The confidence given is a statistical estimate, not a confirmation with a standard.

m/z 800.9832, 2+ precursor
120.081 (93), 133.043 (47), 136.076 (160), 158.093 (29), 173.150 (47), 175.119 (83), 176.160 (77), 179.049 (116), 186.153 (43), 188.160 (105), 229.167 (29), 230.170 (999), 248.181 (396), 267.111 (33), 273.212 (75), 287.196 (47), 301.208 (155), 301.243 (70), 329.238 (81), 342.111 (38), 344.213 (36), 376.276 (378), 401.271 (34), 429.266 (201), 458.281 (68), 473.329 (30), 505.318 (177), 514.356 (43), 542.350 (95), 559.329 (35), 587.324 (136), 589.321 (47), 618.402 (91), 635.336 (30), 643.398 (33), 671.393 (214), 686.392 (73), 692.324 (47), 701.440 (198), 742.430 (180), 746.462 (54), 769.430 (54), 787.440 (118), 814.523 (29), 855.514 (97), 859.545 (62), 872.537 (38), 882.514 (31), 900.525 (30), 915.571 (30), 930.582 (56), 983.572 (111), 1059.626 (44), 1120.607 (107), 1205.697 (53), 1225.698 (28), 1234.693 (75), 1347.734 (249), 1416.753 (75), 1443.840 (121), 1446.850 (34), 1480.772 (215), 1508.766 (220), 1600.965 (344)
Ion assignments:
* 376.276 = y_1 +K[TMT6plex]
* 505.318 = y_2 +E
* 701.440 = y_4 +PV
* 814.523 = y_5 +L
* 915.571 = y_6 +T
* 329.238 = b_1 +[TMT6plex]-V
* 458.281 = b_2 +E
* 587.324 = b_3 +E
* 686.392 = b_4 +V
* 787.440 = b_5 +T
* 900.525 = b_6 +L
* 1225.698 = b_9 +PVE
* 769.430 = b_5-H2O
* 882.514 = b_6-H2O
* 301.243 = a_1
* 559.329 = a_3
* 1600.965 = precursor
* 230.170 = tag ion
Candidates, best first:
- [TMT6plex]-VEEVTLPVEK[TMT6plex] (confidence 99%)
Molecular formula: C67[13C]8H127N13[15N]2O22 | Mass error: +1.8 ppm | Share of listed intensity explained: 40% | Cleavages seen: 8 of 9

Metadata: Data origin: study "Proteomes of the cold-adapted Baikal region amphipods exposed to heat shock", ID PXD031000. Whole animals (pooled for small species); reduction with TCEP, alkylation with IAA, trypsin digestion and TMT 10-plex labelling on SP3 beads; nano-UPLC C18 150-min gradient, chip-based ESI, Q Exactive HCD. Sample conditions: organism: Eulimnogammarus cyaneus; material: whole body; mixed conditions: heat shock (24.6 °C, 24 h), control 6 °C before and after exposition, pooled reference. Cleaved with trypsin. Mass spectrometer used: Q Exactive. The peak lists were processed by MaxQuant, which moves fragments of known charge to their 1+ m/z.